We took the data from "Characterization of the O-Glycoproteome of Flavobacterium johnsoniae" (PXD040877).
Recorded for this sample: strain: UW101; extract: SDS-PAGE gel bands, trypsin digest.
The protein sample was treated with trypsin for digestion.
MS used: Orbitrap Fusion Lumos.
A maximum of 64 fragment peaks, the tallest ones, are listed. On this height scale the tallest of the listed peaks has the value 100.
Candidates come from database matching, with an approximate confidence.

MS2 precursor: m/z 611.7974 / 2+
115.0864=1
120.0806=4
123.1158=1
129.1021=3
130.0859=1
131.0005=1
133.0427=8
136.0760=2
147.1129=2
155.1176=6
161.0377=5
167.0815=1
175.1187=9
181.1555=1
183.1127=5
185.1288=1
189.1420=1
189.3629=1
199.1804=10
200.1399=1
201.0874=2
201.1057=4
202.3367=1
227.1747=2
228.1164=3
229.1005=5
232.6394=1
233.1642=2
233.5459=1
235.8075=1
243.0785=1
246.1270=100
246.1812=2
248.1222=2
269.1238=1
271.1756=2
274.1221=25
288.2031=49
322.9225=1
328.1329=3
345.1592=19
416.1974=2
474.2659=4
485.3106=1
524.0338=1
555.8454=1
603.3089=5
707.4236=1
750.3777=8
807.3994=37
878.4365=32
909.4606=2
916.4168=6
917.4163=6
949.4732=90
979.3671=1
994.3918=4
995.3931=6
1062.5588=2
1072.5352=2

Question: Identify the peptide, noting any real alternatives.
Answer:
- C(cam)IAAGFEADIR - very high, 99%

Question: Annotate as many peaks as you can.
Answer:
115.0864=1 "unassigned"
120.0806=4 "imm F"
123.1158=1 "unassigned"
129.1021=3 "unassigned"
130.0859=1 "unassigned"
131.0005=1 "unassigned"
133.0427=8 "a1"
136.0760=2 "unassigned"
147.1129=2 "unassigned"
155.1176=6 "unassigned"
161.0377=5 "unassigned"
167.0815=1 "unassigned"
175.1187=9 "y1"
181.1555=1 "unassigned"
183.1127=5 "unassigned"
185.1288=1 "internal IA"
189.1420=1 "unassigned"
189.3629=1 "unassigned"
199.1804=10 "unassigned"
200.1399=1 "unassigned"
201.0874=2 "internal EA"
201.1057=4 "unassigned"
202.3367=1 "unassigned"
227.1747=2 "unassigned"
228.1164=3 "unassigned"
229.1005=5 "unassigned"
232.6394=1 "unassigned"
233.1642=2 "unassigned"
233.5459=1 "unassigned"
235.8075=1 "unassigned"
243.0785=1 "unassigned"
246.1270=100 "a2"
246.1812=2 "unassigned"
248.1222=2 "unassigned"
269.1238=1 "unassigned"
271.1756=2 "y2-NH3"
274.1221=25 "b2"
288.2031=49 "y2"
322.9225=1 "unassigned"
328.1329=3 "unassigned"
345.1592=19 "b3"
416.1974=2 "b4"
474.2659=4 "y4"
485.3106=1 "unassigned"
524.0338=1 "unassigned"
555.8454=1 "unassigned"
603.3089=5 "y5"
707.4236=1 "unassigned"
750.3777=8 "y6"
807.3994=37 "y7"
878.4365=32 "y8"
909.4606=2 "unassigned"
916.4168=6 "unassigned"
917.4163=6 "unassigned"
949.4732=90 "y9"
979.3671=1 "unassigned"
994.3918=4 "unassigned"
995.3931=6 "unassigned"
1062.5588=2 "y10"
1072.5352=2 "unassigned"

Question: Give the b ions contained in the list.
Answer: b2, b3 and b4.

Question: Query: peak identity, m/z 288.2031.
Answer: m/z 288.2031 = y2; the last 2 residues (IR), charge 1+.

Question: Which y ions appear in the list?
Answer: y1, y2, y4, y5, y6, y7, y8, y9 and y10.